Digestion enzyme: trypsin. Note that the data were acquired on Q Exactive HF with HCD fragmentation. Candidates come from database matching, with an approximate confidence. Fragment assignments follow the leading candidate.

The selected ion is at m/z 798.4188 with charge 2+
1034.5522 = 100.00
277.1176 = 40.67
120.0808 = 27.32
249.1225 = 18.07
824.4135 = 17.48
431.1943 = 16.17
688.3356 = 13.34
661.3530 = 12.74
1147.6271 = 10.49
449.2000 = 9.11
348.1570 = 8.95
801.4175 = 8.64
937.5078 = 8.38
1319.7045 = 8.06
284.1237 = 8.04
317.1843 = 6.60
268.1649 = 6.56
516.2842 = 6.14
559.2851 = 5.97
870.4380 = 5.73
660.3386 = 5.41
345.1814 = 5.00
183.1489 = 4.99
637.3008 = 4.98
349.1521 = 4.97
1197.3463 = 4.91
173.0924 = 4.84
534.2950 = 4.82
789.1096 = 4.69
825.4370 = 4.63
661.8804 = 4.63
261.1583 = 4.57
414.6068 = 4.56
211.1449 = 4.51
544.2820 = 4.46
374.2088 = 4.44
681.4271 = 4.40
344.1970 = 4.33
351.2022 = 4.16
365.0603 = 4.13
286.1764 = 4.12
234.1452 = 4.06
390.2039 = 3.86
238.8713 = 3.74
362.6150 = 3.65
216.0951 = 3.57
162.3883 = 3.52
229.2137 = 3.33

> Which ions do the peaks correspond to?
y2 +SK = 234.1452; y6 = 661.3530; y7 +Y = 824.4135; y8 +L = 937.5078; y9 +P = 1034.5522; y10 +L = 1147.6271; y12 +AT = 1319.7045; b2 +FE = 277.1176; b3 +A = 348.1570; b4 +T = 449.2000; b4-H2O = 431.1943; b5-H2O = 544.2820; a2 = 249.1225; AT internal = 173.0924; LP-CO internal = 183.1489; LP internal = 211.1449; ATL-H2O internal = 268.1649; ATL internal = 286.1764; YGQ internal = 349.1521; PLY internal = 374.2088; PLYGQ internal = 559.2851; imm F = 120.0808

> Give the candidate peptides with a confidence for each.
* FEATLPLYGQELSK, 99%

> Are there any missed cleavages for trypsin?
None were missed.

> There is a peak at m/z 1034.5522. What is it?
Peak at m/z 1034.5522, assigned y9: the last 9 residues (PLYGQELSK), charge 1+.

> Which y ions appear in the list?
y2, y6, y7, y8, y9, y10 and y12.